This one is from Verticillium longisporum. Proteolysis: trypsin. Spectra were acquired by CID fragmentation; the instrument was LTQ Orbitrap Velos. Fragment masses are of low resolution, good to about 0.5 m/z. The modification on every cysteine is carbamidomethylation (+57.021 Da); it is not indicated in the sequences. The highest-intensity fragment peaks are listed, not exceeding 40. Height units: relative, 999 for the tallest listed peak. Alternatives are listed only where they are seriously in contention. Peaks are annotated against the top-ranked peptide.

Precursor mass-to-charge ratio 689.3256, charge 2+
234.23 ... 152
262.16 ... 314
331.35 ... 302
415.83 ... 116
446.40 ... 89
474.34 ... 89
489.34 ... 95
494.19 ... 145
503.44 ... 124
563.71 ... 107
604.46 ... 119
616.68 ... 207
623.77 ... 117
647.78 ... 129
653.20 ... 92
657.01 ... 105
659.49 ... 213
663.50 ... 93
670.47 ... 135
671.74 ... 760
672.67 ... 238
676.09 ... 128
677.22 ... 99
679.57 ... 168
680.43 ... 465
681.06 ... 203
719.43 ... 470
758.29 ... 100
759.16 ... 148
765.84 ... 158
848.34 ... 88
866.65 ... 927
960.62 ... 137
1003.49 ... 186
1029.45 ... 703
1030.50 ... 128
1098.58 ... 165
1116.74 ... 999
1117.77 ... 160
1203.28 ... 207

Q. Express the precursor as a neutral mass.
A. Evaluating 2 × (m/z − 1.00728) gives 1376.637 Da.

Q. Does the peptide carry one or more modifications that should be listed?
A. No.

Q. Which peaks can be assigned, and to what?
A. y4 at 503.44 | y5 at 604.46 | y6 at 719.43 | y7 at 866.65 | y8 at 1029.45 | y9 at 1116.74 | b5 at 659.49 | b8 at 1003.49 | b3-H2O at 331.35 | b4-H2O at 494.19 | a2 at 234.23 | y2 or b2 at 262.16 | b9-H2O or y9-H2O at 1098.58 | precursor-H2O^2+ at 680.43 | y8 isotope at 1030.50 | y9 isotope at 1117.77

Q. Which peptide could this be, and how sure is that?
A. NFSYFDTQLSR
ID confidence: 99%

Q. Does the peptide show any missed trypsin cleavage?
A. No site was missed.

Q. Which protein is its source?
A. Catalase (HYQ45_006136, A0A8I2ZQQ1), residues 390 to 400 (not unique: other genes encoding it, 2).